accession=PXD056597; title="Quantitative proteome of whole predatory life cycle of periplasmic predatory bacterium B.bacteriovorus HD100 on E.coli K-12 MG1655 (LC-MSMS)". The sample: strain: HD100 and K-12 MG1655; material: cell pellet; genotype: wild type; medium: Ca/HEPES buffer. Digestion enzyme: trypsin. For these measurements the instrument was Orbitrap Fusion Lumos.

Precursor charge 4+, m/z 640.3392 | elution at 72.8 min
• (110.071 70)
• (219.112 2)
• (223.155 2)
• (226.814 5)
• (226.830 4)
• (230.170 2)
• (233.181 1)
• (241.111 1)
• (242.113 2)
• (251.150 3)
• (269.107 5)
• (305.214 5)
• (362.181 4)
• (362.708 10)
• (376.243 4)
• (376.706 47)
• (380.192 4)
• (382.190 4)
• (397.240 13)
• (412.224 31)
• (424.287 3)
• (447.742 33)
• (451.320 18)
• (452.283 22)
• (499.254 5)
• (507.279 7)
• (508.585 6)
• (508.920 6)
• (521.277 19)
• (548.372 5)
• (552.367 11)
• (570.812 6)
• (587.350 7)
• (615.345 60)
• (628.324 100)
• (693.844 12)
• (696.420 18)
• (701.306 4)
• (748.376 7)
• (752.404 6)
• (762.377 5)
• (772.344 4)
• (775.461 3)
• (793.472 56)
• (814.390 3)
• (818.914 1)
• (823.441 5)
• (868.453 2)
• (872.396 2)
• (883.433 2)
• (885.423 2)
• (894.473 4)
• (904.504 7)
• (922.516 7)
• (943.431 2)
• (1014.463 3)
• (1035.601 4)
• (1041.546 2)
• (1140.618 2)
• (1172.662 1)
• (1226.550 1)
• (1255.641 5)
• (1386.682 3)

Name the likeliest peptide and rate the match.
[+304.2071]-FYHAAFVDMHLEPGSTK[+304.2071]
Confidence in the match: almost certain

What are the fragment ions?
110.07 H immonium | 219.11 int AF | 223.16 int HL-CO | 241.11 int MH-CO | 242.11 int PGS | 251.15 int HL | 269.11 int MH | 305.21 whole tag | 362.18 int HLE-H2O | 376.71 b3^2+ | 380.19 int HLE | 382.19 int MHL | 397.24 y5^2+ | 412.22 b4^2+ | 424.29 a1 | 447.74 b5^2+ | 451.32 y1 | 452.28 b1 | 508.59 b10^3+ | 508.92 b10^3+ 13C | 521.28 b6^2+ | 552.37 y2 | 570.81 b7^2+ | 587.35 a2 | 615.35 b2 | 628.32 b8^2+ | 693.84 b9^2+ | 696.42 y4 | 752.40 b3 | 762.38 b10^2+ | 775.46 y5-H2O | 793.47 y5 | 818.91 b11^2+ | 823.44 b4 | 868.45 y13^2+ | 883.43 b12^2+ | 894.47 b5 | 904.50 y6-H2O | 922.52 y6 | 1035.60 y7 | 1041.55 b6 | 1140.62 b7 | 1172.66 y8 | 1255.64 b8 | 1386.68 b9